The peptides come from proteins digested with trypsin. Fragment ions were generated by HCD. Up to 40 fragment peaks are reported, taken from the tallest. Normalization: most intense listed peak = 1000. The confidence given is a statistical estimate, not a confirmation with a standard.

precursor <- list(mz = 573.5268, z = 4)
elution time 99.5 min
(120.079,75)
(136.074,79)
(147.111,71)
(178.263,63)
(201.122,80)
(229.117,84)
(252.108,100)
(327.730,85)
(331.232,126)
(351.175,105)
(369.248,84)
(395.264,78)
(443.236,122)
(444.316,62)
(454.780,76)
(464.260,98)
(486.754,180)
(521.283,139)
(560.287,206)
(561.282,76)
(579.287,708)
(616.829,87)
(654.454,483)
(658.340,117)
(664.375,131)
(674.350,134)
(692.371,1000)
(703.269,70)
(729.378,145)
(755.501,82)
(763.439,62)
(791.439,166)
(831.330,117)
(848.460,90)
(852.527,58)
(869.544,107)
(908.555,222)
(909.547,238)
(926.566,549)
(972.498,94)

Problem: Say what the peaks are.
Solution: 120.079: F immonium, 136.074: Y immonium, 443.236: y9(2+), 464.260: y4, 486.754: y10(2+), 521.283: y5, 560.287: y11(2+), 616.829: y12(2+), 658.340: y6, 674.350: y13(2+), 703.269: b6, 729.378: y7, 831.330: b7, 972.498: y10

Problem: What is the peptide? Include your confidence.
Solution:
#1 DN(deam)HATYQLDLFSGVAHGFAAR [strong, 90%]